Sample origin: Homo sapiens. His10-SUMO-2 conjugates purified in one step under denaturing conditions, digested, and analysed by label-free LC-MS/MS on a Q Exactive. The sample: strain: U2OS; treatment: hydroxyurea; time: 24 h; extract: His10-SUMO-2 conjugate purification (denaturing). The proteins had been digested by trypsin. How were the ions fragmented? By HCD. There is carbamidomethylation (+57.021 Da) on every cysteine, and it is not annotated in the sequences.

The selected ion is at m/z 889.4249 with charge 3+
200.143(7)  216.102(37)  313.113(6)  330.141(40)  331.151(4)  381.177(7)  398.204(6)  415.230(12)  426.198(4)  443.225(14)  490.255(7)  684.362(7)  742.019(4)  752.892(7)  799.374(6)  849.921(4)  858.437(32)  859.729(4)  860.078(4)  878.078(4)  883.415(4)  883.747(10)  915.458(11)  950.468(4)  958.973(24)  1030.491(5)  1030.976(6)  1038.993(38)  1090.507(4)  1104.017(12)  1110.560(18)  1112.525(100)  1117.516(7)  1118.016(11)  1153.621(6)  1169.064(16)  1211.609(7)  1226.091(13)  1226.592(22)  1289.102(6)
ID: TNNIFCSNPNHRTPTLTSIYCR
Estimated confidence: 0.99
Modifications: only the fixed ones | Backbone bonds with an ion: 12 of 21 | Protein's organism: Homo sapiens | Observed mass: 2665.253 Da | Order not fixed by the main ion series: T1-N2, P9-N10, P14-L16, T17-R22
Interpreted peaks: 313.113: b3-NH3, 330.141: b3, 415.230: a4, 426.198: b4-NH3, 443.225: b4, 684.362: y11++, 752.892: y12++, 799.374: y6, 849.921: y14-NH3++, 858.437: y14++, 883.415: p-H2O+++, 883.747: p-NH3+++, 915.458: y15++, 950.468: y16-NH3++, 958.973: y16++, 1038.993: y17++, 1104.017: y18-NH3++, 1110.560: y9, 1112.525: y18++, 1169.064: y19++, 1211.609: y10, 1226.091: y20++, 1226.592: y20++ 13C